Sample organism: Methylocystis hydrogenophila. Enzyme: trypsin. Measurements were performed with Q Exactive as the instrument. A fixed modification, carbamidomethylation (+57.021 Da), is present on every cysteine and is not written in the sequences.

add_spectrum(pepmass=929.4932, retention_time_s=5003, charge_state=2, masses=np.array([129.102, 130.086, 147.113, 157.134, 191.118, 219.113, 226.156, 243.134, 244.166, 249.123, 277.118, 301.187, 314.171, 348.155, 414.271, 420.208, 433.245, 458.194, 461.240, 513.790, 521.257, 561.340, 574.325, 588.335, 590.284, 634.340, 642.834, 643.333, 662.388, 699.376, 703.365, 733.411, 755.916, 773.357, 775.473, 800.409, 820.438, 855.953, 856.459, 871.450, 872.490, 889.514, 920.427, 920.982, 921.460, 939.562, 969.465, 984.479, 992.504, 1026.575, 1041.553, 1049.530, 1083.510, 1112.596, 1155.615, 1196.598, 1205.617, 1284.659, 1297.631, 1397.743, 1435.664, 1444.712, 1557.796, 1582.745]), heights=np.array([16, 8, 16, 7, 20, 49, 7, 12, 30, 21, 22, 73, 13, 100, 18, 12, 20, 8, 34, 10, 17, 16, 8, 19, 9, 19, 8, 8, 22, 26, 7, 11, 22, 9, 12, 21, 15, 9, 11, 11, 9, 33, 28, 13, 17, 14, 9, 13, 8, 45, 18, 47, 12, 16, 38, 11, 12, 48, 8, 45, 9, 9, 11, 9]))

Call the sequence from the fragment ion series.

Precursor record: m/z 929.4932 | charge 2+ | neutral mass 1856.972 Da.

y ladder as read from the C-terminus, with water plus a proton (19.018) as the base:
y1 147.113: +128.095 = K
y2 244.166: +97.053 = P
y3 301.187: +57.021 = G
y4 414.271: +113.084 = L/I
y5 561.340: +147.069 = F
y6 662.388: +101.048 = T
y7 775.473: +113.085 = L/I
y8 889.514: +114.041 = N
y9 1026.575: +137.061 = H
y10 1155.615: +129.040 = E
y11 1284.659: +129.044 = E
y12 1397.743: +113.084 = L/I
Remainder from the last y ion to MH+: 460.24 = a gap (residues unknown)

b ions: N-terminus first, starting mass one proton (1.007):
b2 219.113: +218.106 = a gap, perhaps A + F
b3 348.155: +129.042 = E
b4 461.240: +113.085 = L/I
b5 574.325: +113.085 = L/I
b6 703.365: +129.040 = E
b8 969.465: +266.100 = a gap, perhaps E + H
b9 1083.510: +114.045 = N
b10 1196.598: +113.088 = L/I
b11 1297.631: +101.033 = T
b12 1444.712: +147.081 = F
b13 1557.796: +113.084 = L/I
From the last b ion to the whole peptide (MH+, less water): 282.17 = a gap (residues unknown)

Combined: [218.106]ELLEEHNLTFLGPK. These steps give only the mass of each gap. L = Leu or Ile.

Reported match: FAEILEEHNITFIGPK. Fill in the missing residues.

FA accounts for the 218.106 gap (calc. 218.106).
The whole peptide comes to 1856.967 Da, against 1856.972 measured.

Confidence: 0.99
Identified fragments: 348.155 is b3, 301.187 is y3, 219.113 is b2, 1284.659 is y11, 1026.575 is y9, 1397.743 is y12, 1155.615 is y10, 461.240 is b4, 889.514 is y8, 244.166 is y2, 699.376 is y12 2+, 755.916 is y13 2+, 662.388 is y6, 249.123 is internal TF, 191.118 is a2, 433.245 is a4, 414.271 is y4, 147.113 is y1, 561.340 is y5, 129.102 is y1-H2O, 820.438 is y14 2+, 920.982 is p-NH3 2+, 314.171 is internal AEI, 775.473 is y7, 1083.510 is b9, 243.134 is internal EI, 1196.598 is b10, 856.459 is y15 2+ M+1, 1557.796 is b13, 513.790 is y9 2+, 969.465 is b8, 590.284 is b10-NH3 2+, 872.490 is y8-NH3, 1444.712 is b12, 855.953 is y15 2+, 574.325 is b5, 643.333 is y11 2+ M+1, 1297.631 is b11, 130.086 is y1-NH3, 642.834 is y11 2+, 703.365 is b6, 226.156 is y2-H2O